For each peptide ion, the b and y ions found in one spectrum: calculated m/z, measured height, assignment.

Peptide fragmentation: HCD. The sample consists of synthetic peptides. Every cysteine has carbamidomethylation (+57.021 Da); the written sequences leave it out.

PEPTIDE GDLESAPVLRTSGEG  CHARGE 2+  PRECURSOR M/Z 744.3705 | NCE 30
262.10	0.010 y3
286.14	0.100 b3
415.18	0.040 b4
458.25	0.050 y9^2
493.77	0.020 y10^2
502.21	0.020 b5
573.25	0.060 b6
606.28	0.070 y6
719.37	0.080 y7
818.44	0.020 y8
915.49	1.000 y9
986.53	0.150 y10
1038.56	0.020 b10
1073.56	0.280 y11
1202.60	0.070 y12
1226.64	0.020 b12

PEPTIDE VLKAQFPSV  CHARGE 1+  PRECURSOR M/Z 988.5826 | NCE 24
302.17	0.070 y3
341.25	0.010 b3
412.29	0.030 b4
449.24	0.070 y4
540.35	0.170 b5
577.30	0.050 y5
648.34	0.060 y6
687.42	1.000 b6
776.43	0.080 y7
784.47	0.040 b7
871.50	0.040 b8
889.51	0.020 y8

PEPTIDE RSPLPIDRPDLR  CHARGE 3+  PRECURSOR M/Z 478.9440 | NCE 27
175.12	0.020 y1
276.17	0.020 b5^2
288.20	0.560 y2
328.70	0.060 y5^2
454.28	0.050 b4
468.27	0.030 b8^2
500.28	0.020 y4
574.31	1.000 b10^2
596.35	0.020 y10^2
630.86	0.020 b11^2
639.86	0.030 y11^2
779.44	0.030 b7

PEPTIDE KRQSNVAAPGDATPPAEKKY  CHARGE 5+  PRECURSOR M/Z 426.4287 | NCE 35
182.08	0.070 y1
278.16	0.030 y7^3
307.67	0.050 b5^2
310.18	0.090 y2
357.21	0.190 b6^2
368.21	0.230 y6^2
392.72	0.370 b7^2
416.73	1.000 y7^2
428.24	0.550 b8^2
438.27	0.080 y3
467.26	0.070 y8^2
476.77	0.010 b9^2
502.77	0.010 y9^2
505.28	0.080 b10^2
560.29	0.020 y10^2
562.79	0.160 b11^2
567.31	0.030 y4
588.80	0.020 y11^2
598.31	0.040 b12^2
614.34	0.050 b5
638.35	0.070 y5
713.41	0.040 b6
735.40	0.280 y6
784.44	0.080 b7
832.46	0.230 y7
855.48	0.120 b8

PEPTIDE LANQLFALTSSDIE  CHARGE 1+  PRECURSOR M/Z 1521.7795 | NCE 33
185.13	0.160 b2
299.17	0.270 b3
427.23	1.000 b4
540.31	0.470 b5
651.28	0.040 y6
687.38	0.390 b6
758.42	0.490 b7
835.40	0.040 y8
871.50	0.130 b8

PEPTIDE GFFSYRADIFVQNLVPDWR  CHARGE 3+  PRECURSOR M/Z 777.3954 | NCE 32
175.12	0.110 y1
205.10	0.050 b2
287.14	0.060 y4^2
361.20	1.000 y2
529.26	0.040 b9^2
573.28	0.650 y4
602.79	0.050 b10^2
672.35	0.380 y5
716.36	0.040 b12^2
758.36	0.040 b6
773.38	0.040 b13^2
785.43	0.160 y6
829.92	0.080 b14^2
899.47	0.270 y7
944.43	0.240 b8
990.01	0.030 y16^2
1027.53	0.150 y8
1057.51	0.280 b9
1126.60	0.040 y9
1204.58	0.330 b10
1303.65	0.210 b11
1431.71	0.040 b12

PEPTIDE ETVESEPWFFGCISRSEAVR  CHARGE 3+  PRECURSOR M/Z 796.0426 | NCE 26
231.10	0.050 b2
330.17	0.030 b3
459.21	0.030 b4
546.24	0.010 b5
567.79	0.060 y10^2
641.32	0.070 y11^2
675.28	0.010 b6
714.86	0.070 y12^2
807.90	0.050 y13^2
856.42	1.000 y14^2
920.94	0.180 y15^2
964.46	0.440 y16^2
1028.98	0.290 y17^2
1078.52	0.130 y18^2

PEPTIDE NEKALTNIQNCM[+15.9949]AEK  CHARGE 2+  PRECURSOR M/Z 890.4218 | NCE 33
147.11	0.230 y1
244.09	0.510 b2
276.16	0.140 y2
347.19	0.180 y3
372.19	0.270 b3
443.22	1.000 b4
494.23	0.110 y4
556.31	0.430 b5
643.81	0.040 b11^2
654.26	0.170 y5
657.36	0.160 b6
669.31	0.040 y11^2
768.30	0.320 y6
768.88	0.290 y13^2
771.40	0.090 b7
833.40	0.130 y14^2
884.48	0.090 b8
896.36	0.330 y7
1009.44	0.180 y8
1012.54	0.030 b9
1123.49	0.300 y9
1224.53	0.530 y10
1337.62	0.280 y11
1408.66	0.300 y12
1536.75	0.040 y13
1633.73	0.030 b14

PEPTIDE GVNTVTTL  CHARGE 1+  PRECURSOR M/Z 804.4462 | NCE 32
157.10	0.182 b2
233.15	0.091 y2
271.14	0.424 b3
334.20	0.045 y3
372.19	1.000 b4
471.26	0.136 b5
572.30	0.061 b6